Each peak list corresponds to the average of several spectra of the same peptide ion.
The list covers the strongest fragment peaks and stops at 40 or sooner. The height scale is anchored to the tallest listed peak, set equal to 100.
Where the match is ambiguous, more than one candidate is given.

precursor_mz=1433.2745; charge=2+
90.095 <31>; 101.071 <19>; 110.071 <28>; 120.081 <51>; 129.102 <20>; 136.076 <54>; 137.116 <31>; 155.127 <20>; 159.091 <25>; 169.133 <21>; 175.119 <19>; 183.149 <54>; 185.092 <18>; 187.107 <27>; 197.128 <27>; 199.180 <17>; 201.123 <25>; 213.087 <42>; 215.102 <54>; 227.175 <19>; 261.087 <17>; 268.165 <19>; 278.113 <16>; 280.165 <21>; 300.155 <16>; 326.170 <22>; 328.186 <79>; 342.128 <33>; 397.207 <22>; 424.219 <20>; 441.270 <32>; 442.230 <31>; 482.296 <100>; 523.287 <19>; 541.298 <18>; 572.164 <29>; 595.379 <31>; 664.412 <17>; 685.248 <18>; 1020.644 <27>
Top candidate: SGSPLVIGLGMGENFIASDQLALLPVTR(+10)
Match probability: 0.60
Not ruled out: something unlisted, 0.40
Peak annotations:
  101.071 Imm-Q
  120.081 Imm-F
  268.165 y2-H2O
  424.219 b5-H2O
  442.230 b5
  482.296 y4
  523.287 b6-H2O
  541.298 b6
  595.379 y5
  1020.644 y9

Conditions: The biological material was derived from Escherichia coli. Dissociation method: HCD.